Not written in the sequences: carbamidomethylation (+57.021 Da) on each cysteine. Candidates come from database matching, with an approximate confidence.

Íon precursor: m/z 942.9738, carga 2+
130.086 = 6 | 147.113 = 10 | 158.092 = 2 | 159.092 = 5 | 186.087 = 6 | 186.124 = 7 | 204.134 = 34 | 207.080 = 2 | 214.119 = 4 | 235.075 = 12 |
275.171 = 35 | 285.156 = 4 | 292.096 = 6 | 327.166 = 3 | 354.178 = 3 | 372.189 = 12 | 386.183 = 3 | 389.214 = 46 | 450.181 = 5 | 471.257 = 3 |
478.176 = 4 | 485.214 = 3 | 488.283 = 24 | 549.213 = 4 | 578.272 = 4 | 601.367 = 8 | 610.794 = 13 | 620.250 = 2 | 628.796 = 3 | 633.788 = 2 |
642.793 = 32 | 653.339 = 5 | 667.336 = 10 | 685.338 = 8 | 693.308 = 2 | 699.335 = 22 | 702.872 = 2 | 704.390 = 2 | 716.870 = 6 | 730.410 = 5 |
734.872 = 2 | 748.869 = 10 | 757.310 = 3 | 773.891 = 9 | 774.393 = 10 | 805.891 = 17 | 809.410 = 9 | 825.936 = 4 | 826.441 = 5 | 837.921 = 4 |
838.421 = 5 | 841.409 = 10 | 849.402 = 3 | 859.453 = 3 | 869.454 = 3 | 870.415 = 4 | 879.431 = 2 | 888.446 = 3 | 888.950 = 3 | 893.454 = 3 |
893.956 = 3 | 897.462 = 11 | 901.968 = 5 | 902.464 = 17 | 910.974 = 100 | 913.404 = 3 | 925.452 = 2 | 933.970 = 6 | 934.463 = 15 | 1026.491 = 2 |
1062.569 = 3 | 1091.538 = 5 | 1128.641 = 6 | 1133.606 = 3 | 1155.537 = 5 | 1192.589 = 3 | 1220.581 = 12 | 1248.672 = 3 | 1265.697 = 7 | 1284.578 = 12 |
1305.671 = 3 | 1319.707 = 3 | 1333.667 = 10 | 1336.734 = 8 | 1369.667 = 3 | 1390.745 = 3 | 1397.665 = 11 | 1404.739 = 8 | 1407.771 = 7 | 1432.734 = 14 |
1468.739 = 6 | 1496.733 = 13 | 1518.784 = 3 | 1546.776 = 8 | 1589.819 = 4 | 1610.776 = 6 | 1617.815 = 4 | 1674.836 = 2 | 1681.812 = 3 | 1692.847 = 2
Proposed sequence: M[Oxidation]SGWAAHRIEEIVNAGK
ID confidence: almost certain, 99%
Alternative assignments: none close
Explained intensity: 79%
Bond coverage: 16 of 16
Protein: Citrate synthase (Cthe_3027, A3DJU4)
Species: Acetivibrio thermocellus
Peak annotations: 910.97 is precursor-CH4SO 2+, 389.21 is y4, 275.17 is y3, 204.13 is y2, 642.79 is b11 2+, 488.28 is y5, 699.34 is b12 2+, 805.89 is b14 2+, 934.46 is precursor-NH3 2+, 1432.73 is b13-CH4SO, 1496.73 is b13, 372.19 is y4-NH3, 1284.58 is b11, 1220.58 is b11-CH4SO, 235.08 is b2, 1397.67 is b12, 841.41 is b15 2+, 1333.67 is b12-CH4SO, 748.87 is b13 2+, 147.11 is y1, 601.37 is y6, 1546.78 is b14-CH4SO, 1336.73 is y12, 1407.77 is y13, 186.12 is y2-H2O, 1265.70 is y11, 186.09 is int. NA, 1610.78 is b14, 933.97 is precursor-H2O 2+, 1468.74 is a13, 130.09 is y1-NH3, 292.10 is b3, 1128.64 is y10, 159.09 is imm W, 450.18 is a4, 1091.54 is b10-CH4SO, 730.41 is y7, 826.44 is y15 2+ iso1, 1155.54 is b10, 578.27 is b10 2+, 214.12 is int. VN, 549.21 is b5, 478.18 is b4, 285.16 is int. VNA, 1617.82 is b15-CH4SO, 825.94 is y15 2+, 485.21 is b5-CH4SO, 471.26 is y5-NH3, 757.31 is b7, 869.45 is y16 2+, 859.45 is y8, 1681.81 is b15, 386.18 is int. GWAA, 1369.67 is a12, 1319.71 is y12-NH3, 1248.67 is y11-NH3, 913.40 is b8, 1390.75 is y13-NH3, 1026.49 is b9, 704.39 is y13 2+, 693.31 is b7-CH4SO, 620.25 is b6, 1674.84 is b16-CH4SO, 207.08 is a2, 158.09 is int. NA-CO, 633.79 is b11-H2O 2+

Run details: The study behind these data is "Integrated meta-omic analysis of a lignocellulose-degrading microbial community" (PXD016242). Experimental condition: organism: SEM1b microbial consortium (Ruminiclostridium thermocellum, Coprothermobacter proteolyticus, Methanothermobacter thermautotrophicus and others); material: cells from culture; medium: spruce cellulose medium; time: 23 h. Digestion of the proteins employed trypsin. Instrument: Q Exactive; fragmentation: HCD.